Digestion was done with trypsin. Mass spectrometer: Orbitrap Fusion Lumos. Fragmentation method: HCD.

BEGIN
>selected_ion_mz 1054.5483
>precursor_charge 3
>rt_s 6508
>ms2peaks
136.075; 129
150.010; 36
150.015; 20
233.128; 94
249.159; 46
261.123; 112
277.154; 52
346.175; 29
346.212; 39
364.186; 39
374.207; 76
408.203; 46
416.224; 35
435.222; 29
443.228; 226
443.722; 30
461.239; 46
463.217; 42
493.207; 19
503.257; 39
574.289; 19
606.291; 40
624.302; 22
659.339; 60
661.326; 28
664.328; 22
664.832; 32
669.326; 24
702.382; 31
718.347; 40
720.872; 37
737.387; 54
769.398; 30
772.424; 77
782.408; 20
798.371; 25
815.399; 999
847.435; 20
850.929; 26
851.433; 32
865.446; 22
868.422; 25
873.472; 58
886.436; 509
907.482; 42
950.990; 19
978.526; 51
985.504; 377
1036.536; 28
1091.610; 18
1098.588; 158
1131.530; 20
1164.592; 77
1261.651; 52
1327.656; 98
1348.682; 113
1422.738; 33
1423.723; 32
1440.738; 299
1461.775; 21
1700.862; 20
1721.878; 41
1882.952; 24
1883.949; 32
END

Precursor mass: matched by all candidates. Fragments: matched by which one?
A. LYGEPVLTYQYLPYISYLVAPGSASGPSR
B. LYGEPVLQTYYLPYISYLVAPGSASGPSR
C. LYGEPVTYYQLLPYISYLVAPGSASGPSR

Pick A, LYGEPVLTYQYLPYISYLVAPGSASGPSR. Number of matched b and y ions: 25 for A, 23 for B and 21 for C.

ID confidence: 0.99
Ions assigned: 815.399 (y9) | 886.436 (y10) | 985.504 (y11) | 1440.738 (b12) | 1098.588 (y12) | 136.075 (imm(Y)) | 1348.682 (y14) | 261.123 (internal PY) | 1327.656 (b11) | 233.128 (internal PY-CO) | 1164.592 (b10) | 772.424 (b7) | 374.207 (internal YLP) | 659.339 (b6) | 873.472 (b8) | 737.387 (internal PYISYL) | 277.154 (b2) | 1261.651 (y13) | 408.203 (y9^2) | 461.239 (internal PYIS) | 249.159 (a2) | 463.217 (b4) | 1721.878 (y17) | 718.347 (y8) | 503.257 (y5) | 364.186 (internal YIS) | 416.224 (y4) | 1422.738 (b12-H2O) | 1883.949 (b16-NH3) | 1423.723 (b12-NH3) | 702.382 (internal PVLTYQ) | 443.722 (y10^2) | 435.222 (a4) | 346.175 (internal YIS-H2O) | 661.326 (y7) | 1036.536 (b9) | 798.371 (y9-NH3) | 868.422 (y10-H2O) | 1882.952 (b16-H2O) | 624.302 (internal PYISY) | 1461.775 (y15) | 1700.862 (b14) | 574.289 (y6)